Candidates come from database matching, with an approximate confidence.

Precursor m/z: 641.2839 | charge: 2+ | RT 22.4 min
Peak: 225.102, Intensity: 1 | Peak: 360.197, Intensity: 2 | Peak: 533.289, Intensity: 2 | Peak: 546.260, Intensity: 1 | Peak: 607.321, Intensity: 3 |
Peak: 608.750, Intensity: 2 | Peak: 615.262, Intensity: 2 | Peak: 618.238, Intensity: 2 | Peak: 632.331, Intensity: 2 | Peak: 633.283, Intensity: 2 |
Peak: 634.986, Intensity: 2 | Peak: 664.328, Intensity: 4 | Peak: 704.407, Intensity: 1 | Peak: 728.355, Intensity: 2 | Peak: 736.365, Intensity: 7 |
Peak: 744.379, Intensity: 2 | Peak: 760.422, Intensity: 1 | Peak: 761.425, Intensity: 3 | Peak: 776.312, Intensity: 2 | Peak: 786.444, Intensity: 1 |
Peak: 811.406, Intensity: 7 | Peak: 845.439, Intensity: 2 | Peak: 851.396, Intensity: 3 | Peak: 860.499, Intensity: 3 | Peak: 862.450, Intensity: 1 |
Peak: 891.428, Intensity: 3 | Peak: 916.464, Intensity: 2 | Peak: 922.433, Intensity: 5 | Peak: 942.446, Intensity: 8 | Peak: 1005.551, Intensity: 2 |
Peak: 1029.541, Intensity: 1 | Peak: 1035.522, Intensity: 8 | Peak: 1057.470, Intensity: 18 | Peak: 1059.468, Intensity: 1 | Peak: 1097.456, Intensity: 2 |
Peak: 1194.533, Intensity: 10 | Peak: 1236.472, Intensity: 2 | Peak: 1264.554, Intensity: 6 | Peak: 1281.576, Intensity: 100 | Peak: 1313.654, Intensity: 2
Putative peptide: SHDMFMC[Propionamide]ALR
Estimated confidence: moderate
Alternative assignments: nothing close
Precursor neutral mass: 1280.553 Da
Assigned peaks: 533.29 -> y4 | 664.33 -> y5 +M | 811.41 -> y6 +F | 942.45 -> y7 +M | 1057.47 -> y8 +D | 1194.53 -> y9 +H | 225.10 -> b2 +SH | 618.24 -> b5 +DMF

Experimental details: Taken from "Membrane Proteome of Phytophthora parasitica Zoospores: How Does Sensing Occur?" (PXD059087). The origin of the sample is Phytophthora nicotianae. The sample: material: zoospore flagella membrane fraction; time: zoospore stage; medium: V8 liquid medium, then 2% water agar for 7 days, zoospores released in water; extract: membrane-enriched (Mem-PER), SDS-PAGE gel band in-gel tryptic digest. Enzyme: trypsin. Note that the instrument was timsTOF Pro.